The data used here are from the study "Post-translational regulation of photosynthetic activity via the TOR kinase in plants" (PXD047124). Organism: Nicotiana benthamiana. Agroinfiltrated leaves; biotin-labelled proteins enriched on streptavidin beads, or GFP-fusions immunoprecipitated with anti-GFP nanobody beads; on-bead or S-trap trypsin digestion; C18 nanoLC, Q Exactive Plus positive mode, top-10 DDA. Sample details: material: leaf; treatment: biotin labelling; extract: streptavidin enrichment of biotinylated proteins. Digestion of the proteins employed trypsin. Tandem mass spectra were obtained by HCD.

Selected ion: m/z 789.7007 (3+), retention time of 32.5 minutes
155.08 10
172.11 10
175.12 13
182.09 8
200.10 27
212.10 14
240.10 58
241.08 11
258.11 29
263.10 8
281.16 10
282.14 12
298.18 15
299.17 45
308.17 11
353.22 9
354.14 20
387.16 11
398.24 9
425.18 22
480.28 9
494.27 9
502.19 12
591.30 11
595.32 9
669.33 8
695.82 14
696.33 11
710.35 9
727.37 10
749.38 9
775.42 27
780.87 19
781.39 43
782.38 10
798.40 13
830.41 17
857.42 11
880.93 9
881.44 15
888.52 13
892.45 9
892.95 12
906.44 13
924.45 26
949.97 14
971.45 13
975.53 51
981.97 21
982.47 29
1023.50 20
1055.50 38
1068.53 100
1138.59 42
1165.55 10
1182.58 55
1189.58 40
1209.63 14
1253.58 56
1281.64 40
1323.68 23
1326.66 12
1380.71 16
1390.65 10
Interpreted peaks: y1 +R = 175.12, y3^2+ +TM(ox) = 212.10, y5 +FV = 669.33, y11 = 1253.58, y12 +H = 1390.65, y12^2+ = 695.82, y14^2+ +GI = 780.87, y15^2+ +V = 830.41, y16^2+ +T = 880.93, y17^2+ +S = 924.45, y18^2+ +D = 981.97, y19^2+ +F = 1055.50, b2 +EQ = 258.11, y11-CH4SO = 1189.58, y17-CH4SO^2+ = 892.45, y18-CH4SO^2+ = 949.97, y19-CH4SO^2+ = 1023.50, b2-H2O = 240.10, b2-NH3 = 241.08, b3-H2O = 387.16, b4-H2O = 502.19, GIH internal = 308.17, y16^2+ isotope = 881.44, y17-CH4SO^2+ isotope = 892.95, y18^2+ isotope = 982.47
Match: EQFDSTVGIHPSAAEEFVTM(ox)R (confident, 98%)
Formula: C102H155N27O36S
Bonds covered: 11 of 20
Neutral mass: 2366.080 Da
Stretches of unproven order: E1-Q2, G8-I9, P11-E16, F17-V18, T19-M20